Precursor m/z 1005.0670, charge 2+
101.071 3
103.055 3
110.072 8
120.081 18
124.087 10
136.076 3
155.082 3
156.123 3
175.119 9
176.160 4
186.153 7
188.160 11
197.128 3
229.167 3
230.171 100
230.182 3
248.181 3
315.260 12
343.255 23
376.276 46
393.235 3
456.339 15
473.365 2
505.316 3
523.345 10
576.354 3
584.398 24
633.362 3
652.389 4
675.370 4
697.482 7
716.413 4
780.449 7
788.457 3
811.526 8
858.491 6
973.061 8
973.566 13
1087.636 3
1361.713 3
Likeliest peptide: [TMT6plex]-ILQLNFEAAM[Oxidation]QEK[TMT6plex], confident
Formula: C84[13C]8H151N19[15N]2O26S | Calculated mass: 2008.1069 Da | Precursor neutral mass: 2008.119 Da | Residues whose order the peaks leave open: F6-E7, A8-Q11
Assigned peaks: 230.171: cleaved tag; 376.276: y1; 584.398: b3; 343.255: b1; 120.081: F immonium; 456.339: b2; 973.566: parent-CH4SO^2+ isotope; 315.260: a1; 973.061: parent-CH4SO^2+; 811.526: b5; 697.482: b4; 858.491: y6-CH4SO; 716.413: y4-CH4SO; 1087.636: b7; 505.316: y2; 101.071: Q immonium

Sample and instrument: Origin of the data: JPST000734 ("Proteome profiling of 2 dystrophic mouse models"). The biological source of the sample is Mus musculus. Sample details: strain: C57BL/6 background; material: tibialis anterior muscle; health: mixed: healthy and Duchenne muscular dystrophy models; time: 16 weeks of age; multiplexed genotypes: wild type, mdx, mdx52 (3 mice each); fraction: IEF fraction 59. The protein sample was treated with trypsin for digestion. Fragmentation by HCD; spectra measured on Q Exactive.